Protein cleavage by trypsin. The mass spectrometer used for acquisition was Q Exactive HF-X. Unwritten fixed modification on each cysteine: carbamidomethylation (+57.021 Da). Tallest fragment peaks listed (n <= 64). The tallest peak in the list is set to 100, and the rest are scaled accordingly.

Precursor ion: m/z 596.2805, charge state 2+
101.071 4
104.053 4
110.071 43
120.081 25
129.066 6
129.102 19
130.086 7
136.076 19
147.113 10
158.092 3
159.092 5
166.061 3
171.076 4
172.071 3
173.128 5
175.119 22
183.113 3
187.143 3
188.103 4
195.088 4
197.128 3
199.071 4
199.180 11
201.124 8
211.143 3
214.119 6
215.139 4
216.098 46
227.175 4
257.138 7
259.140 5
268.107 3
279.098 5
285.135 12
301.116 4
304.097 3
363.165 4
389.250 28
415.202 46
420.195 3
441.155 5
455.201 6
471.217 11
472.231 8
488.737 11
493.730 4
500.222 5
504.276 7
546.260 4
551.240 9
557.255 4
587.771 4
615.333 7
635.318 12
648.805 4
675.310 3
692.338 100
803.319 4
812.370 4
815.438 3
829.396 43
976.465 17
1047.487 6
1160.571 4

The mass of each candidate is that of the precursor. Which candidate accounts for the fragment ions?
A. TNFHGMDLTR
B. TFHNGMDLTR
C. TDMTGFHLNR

The answer is A, TNFHGMDLTR.

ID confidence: 99%
Matched peaks: 104.053 is immonium M, 110.071 is immonium H, 120.081 is immonium F, 158.092 is y1-NH3, 175.119 is y1, 187.143 is LT-CO internal, 188.103 is a2, 195.088 is HG internal, 197.128 is LT-H2O internal, 199.071 is b2-NH3, 215.139 is LT internal, 216.098 is b2, 257.138 is FH-CO internal, 259.140 is y2-NH3, 285.135 is FH internal, 304.097 is GMD internal, 363.165 is b3, 389.250 is y3, 415.202 is y7++, 441.155 is HGMD internal, 472.231 is a4, 488.737 is y8++, 500.222 is b4, 504.276 is y4, 587.771 is prec-NH3++, 635.318 is y5, 675.310 is y6-NH3, 692.338 is y6, 803.319 is b7, 812.370 is y7-NH3, 829.396 is y7, 976.465 is y8